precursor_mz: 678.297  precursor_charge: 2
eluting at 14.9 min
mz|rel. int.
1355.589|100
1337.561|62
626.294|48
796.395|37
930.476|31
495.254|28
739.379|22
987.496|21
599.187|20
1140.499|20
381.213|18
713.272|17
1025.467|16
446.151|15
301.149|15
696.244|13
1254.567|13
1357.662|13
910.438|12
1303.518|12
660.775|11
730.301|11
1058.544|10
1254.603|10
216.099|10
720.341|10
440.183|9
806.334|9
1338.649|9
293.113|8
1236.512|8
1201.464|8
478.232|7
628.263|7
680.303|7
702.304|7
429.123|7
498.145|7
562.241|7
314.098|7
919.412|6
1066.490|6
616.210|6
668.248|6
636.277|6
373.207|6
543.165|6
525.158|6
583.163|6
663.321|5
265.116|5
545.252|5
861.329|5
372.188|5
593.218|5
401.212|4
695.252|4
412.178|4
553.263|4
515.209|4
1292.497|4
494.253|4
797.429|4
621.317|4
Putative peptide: TNDDNGLMNFSK (prob. 99%)
Modifications: none; Formula: C55H86N16O22S; Backbone bonds with an ion: 8 of 11; Source protein: Cytochrome-c peroxidase (Amuc_1091, B2UR32); Location: 368-379; Organism: Akkermansia muciniphila; Stretches of unproven order: T1-N2, F10-K12
Peak identities: b2 (216.099) | b3-NH3 (314.098) | y3 (381.213) | b4-NH3 (429.123) | b4 (446.151) | y4-NH3 (478.232) | y4 (495.254) | b5-NH3 (543.165) | y10-NH3^2 (562.241) | y5 (626.294) | a7 (702.304) | b7-NH3 (713.272) | b7 (730.301) | y6 (739.379) | y7 (796.395) | b8 (861.329) | y8 (910.438) | y9 (1025.467) | y10 (1140.499) | y11-H2O (1236.512) | precursor (1355.589)

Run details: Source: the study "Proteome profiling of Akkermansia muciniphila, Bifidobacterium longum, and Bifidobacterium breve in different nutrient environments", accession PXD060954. The origin of the sample is Akkermansia muciniphila ATCC BAA-835. For digestion, trypsin was used. The measurements were made on timsTOF Pro.